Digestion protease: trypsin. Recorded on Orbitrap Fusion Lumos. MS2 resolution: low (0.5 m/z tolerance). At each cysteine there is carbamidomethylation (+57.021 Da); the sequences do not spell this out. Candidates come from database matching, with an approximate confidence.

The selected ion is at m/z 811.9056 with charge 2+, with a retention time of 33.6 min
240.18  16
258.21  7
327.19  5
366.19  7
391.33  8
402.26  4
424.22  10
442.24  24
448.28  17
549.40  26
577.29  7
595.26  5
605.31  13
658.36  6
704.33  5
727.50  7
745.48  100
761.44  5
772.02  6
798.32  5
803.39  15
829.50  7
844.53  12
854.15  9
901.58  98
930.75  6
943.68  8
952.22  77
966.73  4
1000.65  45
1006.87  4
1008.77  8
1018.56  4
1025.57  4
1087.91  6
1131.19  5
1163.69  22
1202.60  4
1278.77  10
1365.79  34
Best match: EQSDYVGVPVTGPFK
Confidence: very strong, 99%
PTMs: none
Molecular formula: C74H111N17O24
Calculated mass: 1621.7988 Da
Bond coverage: 10 of 14
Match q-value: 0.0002
Stretches of unproven order: E1-Q2, P9-V10, P13-K15
Peaks accounted for:
745.48  y7
901.58  y9
1000.65  y10
1365.79  y13
549.40  y5
442.24  b4-H2O
1163.69  y11
448.28  y4
240.18  b2-H2O
605.31  b5-H2O
844.53  y8
1278.77  y12
391.33  y3
727.50  y7-H2O
258.21  b2
761.44  b7-H2O
595.26  a5
704.33  b6-H2O
327.19  b3-H2O